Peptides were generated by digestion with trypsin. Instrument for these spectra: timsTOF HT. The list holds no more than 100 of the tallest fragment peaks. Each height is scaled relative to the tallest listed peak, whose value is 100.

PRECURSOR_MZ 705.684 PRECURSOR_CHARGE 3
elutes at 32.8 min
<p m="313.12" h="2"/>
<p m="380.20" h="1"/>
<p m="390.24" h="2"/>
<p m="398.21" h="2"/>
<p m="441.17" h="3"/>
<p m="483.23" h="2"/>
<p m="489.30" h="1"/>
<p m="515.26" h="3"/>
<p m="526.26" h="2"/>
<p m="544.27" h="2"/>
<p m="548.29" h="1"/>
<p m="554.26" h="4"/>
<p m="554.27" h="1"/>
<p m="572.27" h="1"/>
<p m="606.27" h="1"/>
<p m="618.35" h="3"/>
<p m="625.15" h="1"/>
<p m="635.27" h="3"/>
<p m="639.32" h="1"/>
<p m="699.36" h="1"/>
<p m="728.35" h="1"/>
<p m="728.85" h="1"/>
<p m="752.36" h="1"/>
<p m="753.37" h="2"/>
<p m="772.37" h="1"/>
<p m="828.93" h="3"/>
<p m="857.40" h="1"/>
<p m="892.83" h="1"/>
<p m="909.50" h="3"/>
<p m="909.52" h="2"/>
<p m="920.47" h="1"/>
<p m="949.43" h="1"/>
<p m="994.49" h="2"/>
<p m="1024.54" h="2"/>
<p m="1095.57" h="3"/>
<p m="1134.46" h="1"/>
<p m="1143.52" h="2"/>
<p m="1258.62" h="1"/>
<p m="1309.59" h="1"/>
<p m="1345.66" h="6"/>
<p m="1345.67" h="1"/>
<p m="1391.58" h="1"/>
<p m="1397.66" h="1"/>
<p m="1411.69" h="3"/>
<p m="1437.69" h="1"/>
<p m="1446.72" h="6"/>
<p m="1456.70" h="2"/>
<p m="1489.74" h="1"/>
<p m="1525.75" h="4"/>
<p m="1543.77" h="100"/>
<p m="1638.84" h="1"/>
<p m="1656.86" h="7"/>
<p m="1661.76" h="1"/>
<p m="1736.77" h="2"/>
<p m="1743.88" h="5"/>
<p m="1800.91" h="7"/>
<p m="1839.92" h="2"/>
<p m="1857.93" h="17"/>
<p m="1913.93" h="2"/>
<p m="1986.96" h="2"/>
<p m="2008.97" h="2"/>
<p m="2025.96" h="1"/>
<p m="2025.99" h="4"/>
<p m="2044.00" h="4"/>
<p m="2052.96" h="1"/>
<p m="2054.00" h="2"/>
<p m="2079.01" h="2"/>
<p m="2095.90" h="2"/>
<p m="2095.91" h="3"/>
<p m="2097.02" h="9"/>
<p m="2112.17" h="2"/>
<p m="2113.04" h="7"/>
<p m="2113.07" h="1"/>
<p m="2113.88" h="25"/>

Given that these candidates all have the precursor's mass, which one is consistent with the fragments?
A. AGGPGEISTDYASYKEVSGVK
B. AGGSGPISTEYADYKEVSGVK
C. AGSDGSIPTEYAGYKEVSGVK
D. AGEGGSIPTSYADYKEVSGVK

Result: D, AGEGGSIPTSYADYKEVSGVK.

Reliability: almost certain, 99%
Explained peaks: y4+ = 390.24; b6-H2O+ = 441.17; y5+ = 489.30; a7+ = 544.27; y10++ = 548.29; b7-H2O+ = 554.26; b7+ = 572.27; y6+ = 618.35; PTSYAD internal = 635.27; b9-H2O+ = 752.36; y15++ = 828.93; b10+ = 857.40; y8+ = 909.50; y18-H2O++ = 920.47; y9+ = 1024.54; y10+ = 1095.57; y11+ = 1258.62; y12+ = 1345.66; y13+ = 1446.72; y14-H2O+ = 1525.75; y14+ = 1543.77; y15-H2O+ = 1638.84; y15+ = 1656.86; y16+ = 1743.88; y17+ = 1800.91; y18-H2O+ = 1839.92; y18+ = 1857.93; y19+ = 1986.96; y20-H2O+ = 2025.96; y20+ = 2044.00